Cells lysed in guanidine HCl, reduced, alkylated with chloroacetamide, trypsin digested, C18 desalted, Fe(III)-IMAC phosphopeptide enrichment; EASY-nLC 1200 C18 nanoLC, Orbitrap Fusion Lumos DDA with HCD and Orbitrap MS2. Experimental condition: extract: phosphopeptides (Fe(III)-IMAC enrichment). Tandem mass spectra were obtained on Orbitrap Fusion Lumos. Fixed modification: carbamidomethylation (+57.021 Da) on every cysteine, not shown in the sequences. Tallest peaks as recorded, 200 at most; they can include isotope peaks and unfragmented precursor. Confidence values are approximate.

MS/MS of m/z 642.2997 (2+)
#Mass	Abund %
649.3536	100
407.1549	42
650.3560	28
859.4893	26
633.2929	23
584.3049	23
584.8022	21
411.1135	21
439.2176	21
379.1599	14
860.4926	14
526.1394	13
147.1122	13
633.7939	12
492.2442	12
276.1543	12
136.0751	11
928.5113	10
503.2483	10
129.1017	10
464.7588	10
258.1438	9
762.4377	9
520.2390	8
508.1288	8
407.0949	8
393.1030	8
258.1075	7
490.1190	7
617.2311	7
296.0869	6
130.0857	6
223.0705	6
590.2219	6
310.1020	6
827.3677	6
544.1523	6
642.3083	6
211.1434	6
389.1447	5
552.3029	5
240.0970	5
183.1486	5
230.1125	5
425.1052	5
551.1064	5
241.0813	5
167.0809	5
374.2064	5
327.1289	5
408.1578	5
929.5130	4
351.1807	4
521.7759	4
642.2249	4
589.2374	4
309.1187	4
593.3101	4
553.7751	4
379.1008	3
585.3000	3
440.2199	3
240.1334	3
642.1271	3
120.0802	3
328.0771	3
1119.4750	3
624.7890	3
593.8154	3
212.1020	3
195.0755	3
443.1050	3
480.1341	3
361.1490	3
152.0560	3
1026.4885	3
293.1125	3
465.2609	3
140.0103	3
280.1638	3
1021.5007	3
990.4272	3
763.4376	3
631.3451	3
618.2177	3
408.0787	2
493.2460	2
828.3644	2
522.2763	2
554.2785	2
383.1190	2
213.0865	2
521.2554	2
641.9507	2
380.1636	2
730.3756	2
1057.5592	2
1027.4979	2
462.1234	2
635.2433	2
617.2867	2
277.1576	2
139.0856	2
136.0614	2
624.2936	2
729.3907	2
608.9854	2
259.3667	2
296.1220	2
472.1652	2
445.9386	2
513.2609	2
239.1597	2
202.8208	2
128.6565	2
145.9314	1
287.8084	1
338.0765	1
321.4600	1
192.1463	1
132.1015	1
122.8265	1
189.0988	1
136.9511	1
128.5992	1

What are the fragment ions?
147.1122 y1 +K, 276.1543 y2 +E, 439.2176 y3 +Y, 552.3029 y4 +L, 649.3536 y5 +P, 762.4377 y6 +L, 859.4893 y7 +P, 1026.4885 y8 +S[Phospho], 258.1075 b2 +QE, 425.1052 b3 +S[Phospho], 635.2433 b5 +PL, 129.1017 y1-H2O, 130.0857 y1-NH3, 258.1438 y2-H2O, 631.3451 y5-H2O, 928.5113 y8-H3PO4, 464.7588 y8-H3PO4++, 1057.5592 y9-H3PO4, 240.0970 b2-H2O, 241.0813 b2-NH3, 327.1289 b3-H3PO4, 407.0949 b3-H2O, 408.0787 b3-NH3, 617.2311 b5-H2O, 618.2177 b5-NH3, 827.3677 b7-H2O, 990.4272 b8-H2O, 1119.4750 b9-H2O, 230.1125 a2, 593.3101 precursor-H3PO4++, 633.2929 precursor-H2O++, 183.1486 int. PL-CO, 211.1434 int. PL, 277.1576 int. LY, 293.1125 int. YE, 374.2064 int. PLY, 503.2483 int. PLYE, 136.0751 imm(Y), 440.2199 y3 M+1, 465.2609 y8-H3PO4++ M+1, 593.8154 precursor-H3PO4++ M+1, 633.7939 precursor-H2O++ M+1, 650.3560 y5 M+1, 763.4376 y6 M+1, 828.3644 b7-H2O M+1, 860.4926 y7 M+1, 929.5130 y8-H3PO4 M+1, 1027.4979 y8 M+1

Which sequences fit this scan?
QES[Phospho]PLPLYEK (0.99)